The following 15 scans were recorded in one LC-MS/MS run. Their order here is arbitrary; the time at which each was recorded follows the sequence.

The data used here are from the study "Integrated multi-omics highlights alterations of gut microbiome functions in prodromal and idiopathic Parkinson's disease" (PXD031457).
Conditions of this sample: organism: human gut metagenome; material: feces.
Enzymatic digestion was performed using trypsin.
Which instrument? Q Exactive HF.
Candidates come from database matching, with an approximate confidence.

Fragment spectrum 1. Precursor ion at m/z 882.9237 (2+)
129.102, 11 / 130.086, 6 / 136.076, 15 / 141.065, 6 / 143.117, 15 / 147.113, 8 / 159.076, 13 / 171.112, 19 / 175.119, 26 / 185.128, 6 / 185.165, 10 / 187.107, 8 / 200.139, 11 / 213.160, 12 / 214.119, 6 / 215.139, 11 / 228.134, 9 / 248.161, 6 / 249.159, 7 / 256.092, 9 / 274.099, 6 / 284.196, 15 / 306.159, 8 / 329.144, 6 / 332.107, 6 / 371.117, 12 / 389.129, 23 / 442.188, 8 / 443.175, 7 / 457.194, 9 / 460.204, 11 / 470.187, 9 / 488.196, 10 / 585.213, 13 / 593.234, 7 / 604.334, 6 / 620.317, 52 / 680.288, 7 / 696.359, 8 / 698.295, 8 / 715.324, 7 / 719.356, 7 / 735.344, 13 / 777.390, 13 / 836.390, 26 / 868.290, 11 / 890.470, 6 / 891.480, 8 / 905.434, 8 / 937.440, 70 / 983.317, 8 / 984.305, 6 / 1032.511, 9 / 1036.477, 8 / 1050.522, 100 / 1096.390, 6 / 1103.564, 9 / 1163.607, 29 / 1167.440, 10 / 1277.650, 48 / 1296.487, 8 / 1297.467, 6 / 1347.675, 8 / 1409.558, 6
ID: GTDDVNILTTDSNIMR [99%]
Labelled peaks:
y9 1050.52
y8 937.44
y5 620.32
y11 1277.65
y10 1163.61
y7 836.39
y1 175.12
b4 389.13
y6 735.34
b6-NH3 585.21
b2 159.08
b4-H2O 371.12
int(LT) 215.14
int(NI-CO) 200.14
a5 460.20
b5 488.20
b5-H2O 470.19
b3-H2O 256.09
int(NI) 228.13
y9-H2O 1032.51
y2 306.16
b7-NH3 698.30
b7 715.32
b2-H2O 141.07
int(VN) 214.12
int(TDD) 332.11
int(DVN) 329.14
tR = 84.1 min

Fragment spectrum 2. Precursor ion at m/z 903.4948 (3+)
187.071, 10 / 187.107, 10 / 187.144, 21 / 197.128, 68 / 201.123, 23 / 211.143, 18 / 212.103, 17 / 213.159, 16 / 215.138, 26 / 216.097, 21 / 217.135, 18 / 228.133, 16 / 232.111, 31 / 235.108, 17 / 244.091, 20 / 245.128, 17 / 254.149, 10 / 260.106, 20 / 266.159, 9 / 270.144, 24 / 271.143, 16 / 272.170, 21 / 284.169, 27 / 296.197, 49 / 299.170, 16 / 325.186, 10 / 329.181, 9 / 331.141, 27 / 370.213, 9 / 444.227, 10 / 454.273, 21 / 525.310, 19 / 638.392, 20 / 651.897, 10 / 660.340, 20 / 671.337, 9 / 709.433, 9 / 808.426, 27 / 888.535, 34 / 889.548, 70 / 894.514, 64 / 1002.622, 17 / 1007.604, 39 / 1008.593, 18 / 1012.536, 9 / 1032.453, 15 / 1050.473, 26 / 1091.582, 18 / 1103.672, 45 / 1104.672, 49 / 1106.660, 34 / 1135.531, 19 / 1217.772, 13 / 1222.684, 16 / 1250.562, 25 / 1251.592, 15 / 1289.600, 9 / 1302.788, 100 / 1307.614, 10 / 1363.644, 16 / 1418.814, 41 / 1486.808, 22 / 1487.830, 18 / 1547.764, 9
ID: LTGGGADVSYEVTGVPVVLGQALAAVHK [99%]
Labelled peaks:
y13 1302.79
b2-H2O 197.13
y9 894.51
int(VPV) 296.20
y10 1007.60
y11 1106.66
y2 284.17
b11 1050.47
b2 215.14
a2 187.14
y4 454.27
int(TGG) 216.10
y6 638.39
int(GAD) 244.09
y5 525.31
int(LGQ) 299.17
b11-H2O 1032.45
y13^2+ 651.90
b3-H2O 254.15
b14 1307.61
b14-H2O 1289.60
y2-H2O 266.16
b8 671.34
y7 709.43
b4 329.18
tR = 118.9 min

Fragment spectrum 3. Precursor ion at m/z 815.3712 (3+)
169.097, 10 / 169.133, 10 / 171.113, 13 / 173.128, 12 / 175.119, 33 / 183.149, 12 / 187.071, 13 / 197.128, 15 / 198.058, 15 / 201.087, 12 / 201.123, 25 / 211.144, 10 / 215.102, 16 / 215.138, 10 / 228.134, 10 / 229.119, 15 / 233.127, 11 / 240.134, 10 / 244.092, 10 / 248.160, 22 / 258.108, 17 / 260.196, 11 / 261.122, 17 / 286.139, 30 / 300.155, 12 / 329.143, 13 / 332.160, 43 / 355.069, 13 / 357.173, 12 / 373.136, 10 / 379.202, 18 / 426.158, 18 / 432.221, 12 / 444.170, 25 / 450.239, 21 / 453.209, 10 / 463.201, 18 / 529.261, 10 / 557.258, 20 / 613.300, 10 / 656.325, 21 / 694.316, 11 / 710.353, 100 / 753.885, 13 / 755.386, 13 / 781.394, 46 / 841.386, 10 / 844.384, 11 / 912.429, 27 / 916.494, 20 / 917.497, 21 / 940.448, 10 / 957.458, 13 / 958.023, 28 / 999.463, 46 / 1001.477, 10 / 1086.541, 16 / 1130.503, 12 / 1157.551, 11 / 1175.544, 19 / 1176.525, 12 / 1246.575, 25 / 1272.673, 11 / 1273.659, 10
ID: AGEADIVVAGGMENMSMAPYAMTK [99%]
Labelled peaks:
y6 710.35
y9 999.46
y7 781.39
int(APY) 332.16
y8 912.43
b5 444.17
y2 248.16
y4 450.24
b7 656.33
b6 557.26
y3 379.20
int(MAPY) 463.20
b5-H2O 426.16
b3 258.11
b4 329.14
b8 755.39
y4-H2O 432.22
int(ADI) 300.16
y10 1130.50
a6 529.26
int(GEAD) 373.14
int(VAG) 228.13
y5 613.30
tR = 101.9 min

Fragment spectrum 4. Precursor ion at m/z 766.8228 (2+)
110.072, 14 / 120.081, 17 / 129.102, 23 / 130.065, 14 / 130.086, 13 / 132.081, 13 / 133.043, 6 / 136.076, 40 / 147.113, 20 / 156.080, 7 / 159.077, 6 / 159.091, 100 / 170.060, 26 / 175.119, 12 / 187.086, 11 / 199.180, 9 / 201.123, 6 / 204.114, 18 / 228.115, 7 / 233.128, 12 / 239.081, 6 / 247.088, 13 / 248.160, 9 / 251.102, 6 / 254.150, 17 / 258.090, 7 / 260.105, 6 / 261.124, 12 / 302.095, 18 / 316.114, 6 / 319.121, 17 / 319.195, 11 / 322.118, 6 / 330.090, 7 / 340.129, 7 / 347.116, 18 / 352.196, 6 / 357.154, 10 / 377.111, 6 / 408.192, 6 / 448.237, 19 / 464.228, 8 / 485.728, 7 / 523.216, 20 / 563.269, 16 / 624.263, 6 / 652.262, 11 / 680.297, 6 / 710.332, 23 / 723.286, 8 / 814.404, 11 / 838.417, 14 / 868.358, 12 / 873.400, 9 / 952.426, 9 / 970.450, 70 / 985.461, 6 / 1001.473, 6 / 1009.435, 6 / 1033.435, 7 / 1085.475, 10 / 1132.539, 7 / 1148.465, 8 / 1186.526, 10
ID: WC(cam)TDPYFDEATK [99%]
Labelled peaks:
imm W 159.09
y8 970.45
imm Y 136.08
y6 710.33
y1-H2O 129.10
y1 147.11
int(DPYF) 523.22
y4 448.24
b2 347.12
a2 319.12
imm F 120.08
y5 563.27
y1-NH3 130.09
int(PY-CO) 233.13
int(PY) 261.12
int(PYFDE) 652.26
y3 319.20
y9 1085.48
y10 1186.53
y8-H2O 952.43
y7 873.40
y2 248.16
y8^2+ 485.73
int(PYF) 408.19
int(DEA) 316.11
int(C(cam)TD) 377.11
imm C(cam) 133.04
tR = 73.4 min

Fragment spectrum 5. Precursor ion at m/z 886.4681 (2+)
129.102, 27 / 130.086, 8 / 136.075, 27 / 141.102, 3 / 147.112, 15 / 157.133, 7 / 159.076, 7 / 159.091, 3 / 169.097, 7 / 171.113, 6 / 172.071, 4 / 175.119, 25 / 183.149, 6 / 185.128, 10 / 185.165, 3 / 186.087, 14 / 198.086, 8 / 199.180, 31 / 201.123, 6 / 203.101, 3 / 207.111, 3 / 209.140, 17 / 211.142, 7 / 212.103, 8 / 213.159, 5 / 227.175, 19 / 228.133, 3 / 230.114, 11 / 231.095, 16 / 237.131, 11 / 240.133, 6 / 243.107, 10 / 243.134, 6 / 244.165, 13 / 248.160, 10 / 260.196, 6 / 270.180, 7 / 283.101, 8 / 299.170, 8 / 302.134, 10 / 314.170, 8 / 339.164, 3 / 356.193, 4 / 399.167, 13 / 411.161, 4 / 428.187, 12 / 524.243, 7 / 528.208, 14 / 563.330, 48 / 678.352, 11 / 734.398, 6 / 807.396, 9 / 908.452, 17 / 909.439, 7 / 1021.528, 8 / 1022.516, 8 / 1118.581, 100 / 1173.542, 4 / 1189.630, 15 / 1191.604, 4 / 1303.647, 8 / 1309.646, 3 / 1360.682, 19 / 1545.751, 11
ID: IIGQGNAPLTEDGAFIR [99%]
Labelled peaks:
y10 1118.58
y5 563.33
a2 199.18
y1 175.12
y13 1360.68
b2 227.18
y8 908.45
int(TE) 231.10
y11 1189.63
int(GQ) 186.09
y6 678.35
y15 1545.75
int(GQG) 243.11
y7 807.40
y9 1021.53
int(IGQ) 299.17
y12 1303.65
int(PL) 211.14
int(AP) 169.10
int(PL-CO) 183.15
int(IG) 171.11
b12-H2O 1191.60
int(GN) 172.07
int(IGQG) 356.19
int(AP-CO) 141.10
int(TE-CO) 203.10
tR = 82.9 min

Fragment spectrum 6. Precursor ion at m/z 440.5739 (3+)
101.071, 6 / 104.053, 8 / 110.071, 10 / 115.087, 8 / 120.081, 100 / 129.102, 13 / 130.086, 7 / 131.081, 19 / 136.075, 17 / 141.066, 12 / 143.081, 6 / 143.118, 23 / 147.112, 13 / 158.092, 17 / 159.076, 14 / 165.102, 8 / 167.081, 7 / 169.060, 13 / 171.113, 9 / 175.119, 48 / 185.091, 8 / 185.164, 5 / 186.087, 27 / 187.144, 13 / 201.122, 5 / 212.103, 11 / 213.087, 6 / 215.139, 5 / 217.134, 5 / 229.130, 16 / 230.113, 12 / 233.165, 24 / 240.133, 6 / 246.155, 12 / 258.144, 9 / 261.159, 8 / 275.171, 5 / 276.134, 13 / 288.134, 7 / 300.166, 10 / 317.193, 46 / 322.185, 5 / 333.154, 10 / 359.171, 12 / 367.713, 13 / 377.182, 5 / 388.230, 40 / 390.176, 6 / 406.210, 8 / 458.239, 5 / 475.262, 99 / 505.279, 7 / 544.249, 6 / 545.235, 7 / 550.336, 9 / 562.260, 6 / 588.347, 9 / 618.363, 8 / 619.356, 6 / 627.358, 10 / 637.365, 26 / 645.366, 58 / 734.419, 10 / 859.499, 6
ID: ANFQTIGLSAAAR [99%]
Labelled peaks:
imm F 120.08
y5 475.26
y7 645.37
y1 175.12
y3 317.19
y4 388.23
b2 186.09
int(IG-CO) 143.12
int(SA-CO) 131.08
a2 158.09
y2-NH3 229.13
int(SA) 159.08
int(TI-CO) 187.14
b2-NH3 169.06
int(FQ) 276.13
y2 246.16
int(SA-H2O) 141.07
int(FQT-H2O) 359.17
int(QT) 230.11
int(QT-H2O) 212.10
b3 333.15
y7-H2O 627.36
y3-NH3 300.17
int(GLS) 258.14
int(IG) 171.11
y6 588.35
int(AA-CO) 115.09
b5-NH3 545.24
imm Q 101.07
b5-H2O 544.25
b5 562.26
y9 859.50
int(GLS-H2O) 240.13
int(AA) 143.08
int(NFQ) 390.18
int(LS) 201.12
int(TI) 215.14
int(FQT) 377.18
y5-NH3 458.24
tR = 69.4 min

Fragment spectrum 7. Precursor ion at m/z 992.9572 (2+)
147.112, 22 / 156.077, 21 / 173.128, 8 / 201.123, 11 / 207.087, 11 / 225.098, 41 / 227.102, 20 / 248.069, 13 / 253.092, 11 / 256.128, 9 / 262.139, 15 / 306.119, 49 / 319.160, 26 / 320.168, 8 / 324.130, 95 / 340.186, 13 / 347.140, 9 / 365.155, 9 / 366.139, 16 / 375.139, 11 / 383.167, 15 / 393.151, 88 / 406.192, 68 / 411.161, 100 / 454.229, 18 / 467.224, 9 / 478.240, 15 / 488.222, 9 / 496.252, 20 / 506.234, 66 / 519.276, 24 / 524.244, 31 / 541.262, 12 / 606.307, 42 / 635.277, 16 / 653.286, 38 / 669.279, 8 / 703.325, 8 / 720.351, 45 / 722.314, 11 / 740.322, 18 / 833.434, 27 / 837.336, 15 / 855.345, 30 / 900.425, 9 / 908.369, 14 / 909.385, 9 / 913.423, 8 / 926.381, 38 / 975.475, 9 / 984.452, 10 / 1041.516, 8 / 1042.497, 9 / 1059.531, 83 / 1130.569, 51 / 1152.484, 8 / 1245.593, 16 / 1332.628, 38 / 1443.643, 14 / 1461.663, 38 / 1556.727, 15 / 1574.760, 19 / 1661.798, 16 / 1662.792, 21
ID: ADHSIESDAPELNSLSGDK [99%]
Labelled peaks:
b4 411.16
b3 324.13
b4-H2O 393.15
y10 1059.53
y4 406.19
b5-H2O 506.23
y11 1130.57
b3-H2O 306.12
y7 720.35
y6 606.31
int(HS) 225.10
b6 653.29
y14 1461.66
y13 1332.63
b9 926.38
b5 524.24
b8 855.35
y8 833.43
y3 319.16
y5 519.28
y1 147.11
int(PE) 227.10
a5 496.25
y15 1574.76
b7 740.32
int(PELN) 454.23
y12 1245.59
b6-H2O 635.28
a4 383.17
y15-H2O 1556.73
y2 262.14
b8-H2O 837.34
y14-H2O 1443.64
b9-H2O 908.37
int(PEL) 340.19
int(PELNS) 541.26
b7-H2O 722.31
int(HS-H2O) 207.09
int(SI) 201.12
int(DH) 253.09
p-NH3^2+ 984.45
int(HSIE) 467.22
y10-NH3 1042.50
y7-NH3 703.33
b11 1152.48
y10-H2O 1041.52
int(SI-CO) 173.13
tR = 65.6 min

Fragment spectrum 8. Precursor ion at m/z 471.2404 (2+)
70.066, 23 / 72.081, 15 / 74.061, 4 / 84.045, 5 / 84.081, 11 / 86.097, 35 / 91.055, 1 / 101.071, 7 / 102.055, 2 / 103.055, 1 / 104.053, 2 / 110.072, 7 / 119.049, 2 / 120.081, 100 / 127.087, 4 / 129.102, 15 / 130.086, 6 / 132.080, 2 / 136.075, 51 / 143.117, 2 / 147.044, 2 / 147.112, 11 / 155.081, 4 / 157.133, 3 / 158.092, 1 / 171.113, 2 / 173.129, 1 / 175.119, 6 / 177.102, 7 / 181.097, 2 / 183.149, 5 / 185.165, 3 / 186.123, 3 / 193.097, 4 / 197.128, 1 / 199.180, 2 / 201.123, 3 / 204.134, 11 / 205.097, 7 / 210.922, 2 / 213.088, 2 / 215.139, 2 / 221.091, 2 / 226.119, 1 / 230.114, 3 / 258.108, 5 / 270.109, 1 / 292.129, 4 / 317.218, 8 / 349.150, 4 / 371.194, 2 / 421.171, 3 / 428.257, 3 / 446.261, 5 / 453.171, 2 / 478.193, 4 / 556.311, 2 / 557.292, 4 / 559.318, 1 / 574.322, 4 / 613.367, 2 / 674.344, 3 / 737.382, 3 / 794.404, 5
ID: FGYQELGK [99%]
Labelled peaks:
imm F 120.08
imm Y 136.08
imm L/I 86.10
y1-H2O 129.10
imm K-NH3 84.08
y2 204.13
y1 147.11
y3 317.22
a2 177.10
imm Q 101.07
b2 205.10
y1-NH3 130.09
y4 446.26
int(QE) 258.11
y7 794.40
imm E-H2O 84.05
int(GY-CO) 193.10
y5-NH3 557.29
int(GYQE) 478.19
int(YQ) 292.13
y5 574.32
int(GYQ) 349.15
int(QE-CO) 230.11
y2-H2O 186.12
int(YQE) 421.17
y6 737.38
int(GY) 221.09
int(LG-CO) 143.12
int(QEL) 371.19
int(LG) 171.11
imm E 102.06
y5-H2O 556.31
tR = 51.6 min

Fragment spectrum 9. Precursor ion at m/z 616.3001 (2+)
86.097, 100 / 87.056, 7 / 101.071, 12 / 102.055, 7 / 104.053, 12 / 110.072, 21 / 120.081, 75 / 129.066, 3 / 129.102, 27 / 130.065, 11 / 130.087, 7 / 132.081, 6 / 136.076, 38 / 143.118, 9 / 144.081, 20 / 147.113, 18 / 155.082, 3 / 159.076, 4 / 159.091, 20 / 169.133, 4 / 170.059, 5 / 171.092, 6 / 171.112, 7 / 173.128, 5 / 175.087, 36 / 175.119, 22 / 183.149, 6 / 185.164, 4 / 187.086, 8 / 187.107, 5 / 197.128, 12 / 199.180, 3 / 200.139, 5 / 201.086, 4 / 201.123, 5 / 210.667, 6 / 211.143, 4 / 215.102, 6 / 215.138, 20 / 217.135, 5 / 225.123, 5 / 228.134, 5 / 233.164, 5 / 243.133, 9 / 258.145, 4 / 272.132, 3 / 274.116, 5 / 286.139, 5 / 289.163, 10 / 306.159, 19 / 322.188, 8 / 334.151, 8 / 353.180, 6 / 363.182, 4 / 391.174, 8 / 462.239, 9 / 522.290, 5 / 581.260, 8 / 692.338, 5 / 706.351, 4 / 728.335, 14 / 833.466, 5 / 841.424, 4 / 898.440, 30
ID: FWGLFYENR [99%]
Labelled peaks:
imm L/I 86.10
imm F 120.08
imm Y 136.08
y7 898.44
y1 175.12
imm W 159.09
a2 306.16
y5 728.34
y2 289.16
int(GL-CO) 143.12
b2 334.15
b3 391.17
y4 581.26
imm E 102.06
imm N 87.06
int(GL) 171.11
y6 841.42
a3 363.18
y2-NH3 272.13
tR = 99.7 min

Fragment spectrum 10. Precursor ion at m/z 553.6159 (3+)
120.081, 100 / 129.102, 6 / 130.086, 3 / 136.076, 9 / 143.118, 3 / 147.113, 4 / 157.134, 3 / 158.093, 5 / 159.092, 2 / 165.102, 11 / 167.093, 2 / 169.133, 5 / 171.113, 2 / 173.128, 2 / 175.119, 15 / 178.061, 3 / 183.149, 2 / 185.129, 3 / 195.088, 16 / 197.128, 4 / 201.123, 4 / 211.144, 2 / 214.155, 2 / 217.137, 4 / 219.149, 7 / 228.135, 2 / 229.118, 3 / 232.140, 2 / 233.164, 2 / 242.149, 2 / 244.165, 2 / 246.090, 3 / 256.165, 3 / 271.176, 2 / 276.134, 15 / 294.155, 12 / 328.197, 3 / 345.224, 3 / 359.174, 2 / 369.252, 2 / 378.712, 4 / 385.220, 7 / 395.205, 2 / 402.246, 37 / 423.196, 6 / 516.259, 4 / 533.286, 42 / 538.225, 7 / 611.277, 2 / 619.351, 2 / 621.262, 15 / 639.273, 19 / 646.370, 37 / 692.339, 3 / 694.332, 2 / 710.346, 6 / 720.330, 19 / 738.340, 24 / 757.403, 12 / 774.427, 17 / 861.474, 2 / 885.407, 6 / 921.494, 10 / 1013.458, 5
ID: GHVEDTVFQLMGGLR [99%]
Labelled peaks:
imm F 120.08
y5 533.29
y6 646.37
y4 402.25
b7 738.34
b6 639.27
b7-H2O 720.33
y7 774.43
b2 195.09
y1 175.12
b6-H2O 621.26
int(FQ) 276.13
b3 294.16
y7-NH3 757.40
y8 921.49
y4-NH3 385.22
b5 538.23
a7 710.35
b8 885.41
b4 423.20
y1-NH3 158.09
b9 1013.46
int(TV) 201.12
y5-NH3 516.26
y3 345.22
int(VE) 229.12
int(GL-CO) 143.12
int(MGG) 246.09
y3-NH3 328.20
y2-NH3 271.18
int(TV-CO) 173.13
int(LMGG) 359.17
a2 167.09
a4 395.21
a6 611.28
int(QL-CO) 214.16
int(QL) 242.15
int(GGL) 228.14
int(GL) 171.11
tR = 110.9 min

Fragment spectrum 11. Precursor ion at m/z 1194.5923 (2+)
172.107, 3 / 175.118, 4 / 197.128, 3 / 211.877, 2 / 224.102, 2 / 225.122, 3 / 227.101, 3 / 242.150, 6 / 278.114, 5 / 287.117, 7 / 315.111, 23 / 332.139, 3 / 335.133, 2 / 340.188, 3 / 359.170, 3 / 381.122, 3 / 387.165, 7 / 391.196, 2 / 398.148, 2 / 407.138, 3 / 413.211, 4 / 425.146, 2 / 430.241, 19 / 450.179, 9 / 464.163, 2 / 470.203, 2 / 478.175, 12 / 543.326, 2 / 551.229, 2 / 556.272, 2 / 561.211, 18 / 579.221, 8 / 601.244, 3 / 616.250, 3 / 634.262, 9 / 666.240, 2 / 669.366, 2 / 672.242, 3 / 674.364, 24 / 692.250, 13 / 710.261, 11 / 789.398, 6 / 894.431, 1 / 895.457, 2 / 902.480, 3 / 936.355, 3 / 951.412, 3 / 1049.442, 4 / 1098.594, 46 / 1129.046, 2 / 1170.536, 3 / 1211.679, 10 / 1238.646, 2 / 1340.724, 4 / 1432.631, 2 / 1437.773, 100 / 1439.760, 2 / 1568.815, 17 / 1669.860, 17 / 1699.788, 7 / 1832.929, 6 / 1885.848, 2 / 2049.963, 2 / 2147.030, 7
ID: LQPGC(cam)YTMPEIPVIDMLPGTR [99%]
Labelled peaks:
y13 1437.77
y10 1098.59
y6 674.36
int(PGC(cam)) 315.11
y4 430.24
y15 1669.86
y14 1568.82
int(PGC(cam)Y) 478.18
int(PGC(cam)YTM) 710.26
y11 1211.68
int(PGC(cam)YT) 579.22
y19 2147.03
y16 1832.93
y7 789.40
b2 242.15
y12 1340.72
y4-NH3 413.21
y1 175.12
int(PEI) 340.19
y8 902.48
int(C(cam)YT-H2O) 407.14
int(PE) 227.10
int(GC(cam)Y) 381.12
b8 951.41
b2-NH3 225.12
int(PV) 197.13
int(PVIDML) 669.37
y20-H2O^2+ 1129.05
int(C(cam)YT) 425.15
y5 543.33
y18 2049.96
tR = 119.0 min

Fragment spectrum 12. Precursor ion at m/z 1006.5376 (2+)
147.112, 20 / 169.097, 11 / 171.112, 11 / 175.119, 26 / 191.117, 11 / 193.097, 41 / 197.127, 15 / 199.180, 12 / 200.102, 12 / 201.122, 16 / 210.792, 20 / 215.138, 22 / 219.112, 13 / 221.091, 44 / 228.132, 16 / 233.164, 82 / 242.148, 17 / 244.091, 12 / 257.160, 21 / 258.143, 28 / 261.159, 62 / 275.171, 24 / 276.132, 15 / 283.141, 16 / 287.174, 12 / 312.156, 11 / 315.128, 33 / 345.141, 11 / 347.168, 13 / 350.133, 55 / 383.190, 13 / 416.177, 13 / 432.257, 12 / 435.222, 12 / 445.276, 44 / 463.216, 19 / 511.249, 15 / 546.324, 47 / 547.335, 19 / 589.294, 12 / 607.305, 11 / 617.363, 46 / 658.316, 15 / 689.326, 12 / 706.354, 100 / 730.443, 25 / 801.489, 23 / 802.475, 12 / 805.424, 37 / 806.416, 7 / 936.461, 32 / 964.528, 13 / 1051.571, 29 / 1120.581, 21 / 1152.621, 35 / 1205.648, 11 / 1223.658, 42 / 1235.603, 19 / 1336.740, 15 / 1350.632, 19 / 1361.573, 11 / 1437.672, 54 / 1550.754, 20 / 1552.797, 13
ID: LFAGADTLATSYALATGIQK [99%]
Labelled peaks:
a2 233.16
b2 261.16
y5 546.32
y6 617.36
y4 445.28
y12 1223.66
y11 1152.62
int(AGAD) 315.13
y10 1051.57
y2-NH3 258.14
y7 730.44
y2 275.17
y8 801.49
y2-H2O 257.16
y1 147.11
int(FAG) 276.13
b7-H2O 658.32
y13 1336.74
int(FAGA) 347.17
int(AGA) 200.10
int(GAD) 244.09
int(SYAL) 435.22
y12-H2O 1205.65
int(GADT) 345.14
tR = 109.0 min

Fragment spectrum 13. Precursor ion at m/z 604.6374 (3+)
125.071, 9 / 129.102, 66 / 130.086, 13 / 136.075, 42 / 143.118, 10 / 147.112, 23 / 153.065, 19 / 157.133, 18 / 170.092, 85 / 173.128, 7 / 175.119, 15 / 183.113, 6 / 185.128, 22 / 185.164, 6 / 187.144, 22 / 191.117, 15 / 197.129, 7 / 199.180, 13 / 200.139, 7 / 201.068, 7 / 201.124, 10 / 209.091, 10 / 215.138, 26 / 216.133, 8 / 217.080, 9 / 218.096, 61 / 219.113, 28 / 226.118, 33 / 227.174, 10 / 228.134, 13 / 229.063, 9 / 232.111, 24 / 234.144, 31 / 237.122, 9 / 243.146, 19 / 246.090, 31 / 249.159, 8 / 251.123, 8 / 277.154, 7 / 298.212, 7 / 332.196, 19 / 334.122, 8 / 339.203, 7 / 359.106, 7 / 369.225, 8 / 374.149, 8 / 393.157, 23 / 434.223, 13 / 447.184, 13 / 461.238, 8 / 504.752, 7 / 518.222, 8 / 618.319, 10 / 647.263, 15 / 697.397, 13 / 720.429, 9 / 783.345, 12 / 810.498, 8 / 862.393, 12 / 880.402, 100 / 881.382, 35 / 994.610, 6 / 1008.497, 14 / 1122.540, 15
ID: NMFALLNKPGYEAESK [99%]
Labelled peaks:
y8 880.40
y1-H2O 129.10
a2 218.10
imm Y 136.08
b2 246.09
y2 234.14
b3 393.16
y1 147.11
int(FAL) 332.20
int(PGYEAE) 647.26
y10 1122.54
y9 1008.50
y4 434.22
y1-NH3 130.09
int(PGYE) 447.18
y8-H2O 862.39
y7 783.35
y11^2+ 618.32
b2-NH3 229.06
int(PGYEA) 518.22
y2-H2O 216.13
y9^2+ 504.75
int(ALL) 298.21
tR = 84.2 min

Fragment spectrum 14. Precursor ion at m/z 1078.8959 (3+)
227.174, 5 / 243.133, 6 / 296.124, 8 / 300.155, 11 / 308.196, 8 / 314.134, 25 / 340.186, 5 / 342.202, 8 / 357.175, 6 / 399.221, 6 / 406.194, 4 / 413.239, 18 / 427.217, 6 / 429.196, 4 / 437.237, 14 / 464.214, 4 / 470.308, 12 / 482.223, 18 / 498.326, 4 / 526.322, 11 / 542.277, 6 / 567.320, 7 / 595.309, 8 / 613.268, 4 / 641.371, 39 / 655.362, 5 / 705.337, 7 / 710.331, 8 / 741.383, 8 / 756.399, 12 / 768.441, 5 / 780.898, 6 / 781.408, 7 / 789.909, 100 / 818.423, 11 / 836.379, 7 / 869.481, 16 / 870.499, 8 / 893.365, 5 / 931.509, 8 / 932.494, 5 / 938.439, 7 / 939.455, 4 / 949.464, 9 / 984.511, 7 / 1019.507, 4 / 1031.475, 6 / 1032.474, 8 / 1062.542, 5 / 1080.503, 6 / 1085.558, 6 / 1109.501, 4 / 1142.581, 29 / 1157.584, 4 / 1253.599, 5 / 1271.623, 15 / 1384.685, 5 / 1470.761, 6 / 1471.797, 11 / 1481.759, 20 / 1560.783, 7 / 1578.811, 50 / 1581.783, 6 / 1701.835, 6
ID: LLDAILEYMPAPTDIPPIEGTDLDGNPVVR [99%]
Labelled peaks:
y15^2+ 789.91
y15 1578.81
y6 641.37
y11 1142.58
int(PTD) 314.13
y14 1481.76
int(PAPTD) 482.22
b4 413.24
y8 869.48
y12 1271.62
int(PPIE) 437.24
y4 470.31
y7 756.40
b5 526.32
int(LDA) 300.16
y14^2+ 741.38
int(PAPTDI) 595.31
int(PTD-H2O) 296.12
b3 342.20
b8 931.51
int(IPP) 308.20
y9 984.51
y5-NH3 567.32
y10 1085.56
y15-H2O^2+ 780.90
int(LE) 243.13
int(PTDI) 427.22
b9 1062.54
y12-H2O 1253.60
b2 227.17
int(PIE) 340.19
b7 768.44
a5 498.33
int(LEY) 406.19
tR = 122.7 min

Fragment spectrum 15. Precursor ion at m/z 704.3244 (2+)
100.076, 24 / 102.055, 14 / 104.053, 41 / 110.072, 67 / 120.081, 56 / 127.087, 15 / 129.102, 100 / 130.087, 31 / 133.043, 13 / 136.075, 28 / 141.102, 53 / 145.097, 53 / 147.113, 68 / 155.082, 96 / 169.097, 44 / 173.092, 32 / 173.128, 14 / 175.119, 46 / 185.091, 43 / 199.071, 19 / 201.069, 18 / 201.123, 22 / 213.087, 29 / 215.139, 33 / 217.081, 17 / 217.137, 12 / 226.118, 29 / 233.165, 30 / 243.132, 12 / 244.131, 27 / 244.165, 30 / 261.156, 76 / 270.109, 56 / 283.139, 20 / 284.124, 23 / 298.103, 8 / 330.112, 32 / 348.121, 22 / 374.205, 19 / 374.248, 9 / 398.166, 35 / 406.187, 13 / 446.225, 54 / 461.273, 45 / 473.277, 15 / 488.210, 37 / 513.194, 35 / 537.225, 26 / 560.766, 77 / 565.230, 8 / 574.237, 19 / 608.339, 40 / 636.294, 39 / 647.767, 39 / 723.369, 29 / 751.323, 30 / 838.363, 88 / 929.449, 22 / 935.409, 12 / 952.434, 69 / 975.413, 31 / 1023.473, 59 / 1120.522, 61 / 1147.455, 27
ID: ATDPANDDFSLNK [99%]
Labelled peaks:
y1-H2O 129.10
b2-H2O 155.08
y10^2+ 560.77
y2 261.16
y8 952.43
y1 147.11
y10 1120.52
y9 1023.47
imm F 120.08
b3-H2O 270.11
a2 145.10
y4 461.27
y5 608.34
int(PANDD) 513.19
int(DPAN) 398.17
b2 173.09
y1-NH3 130.09
y6 723.37
y2-NH3 244.13
int(DPA) 284.12
int(PAN) 283.14
y8-NH3 935.41
tR = 52.4 min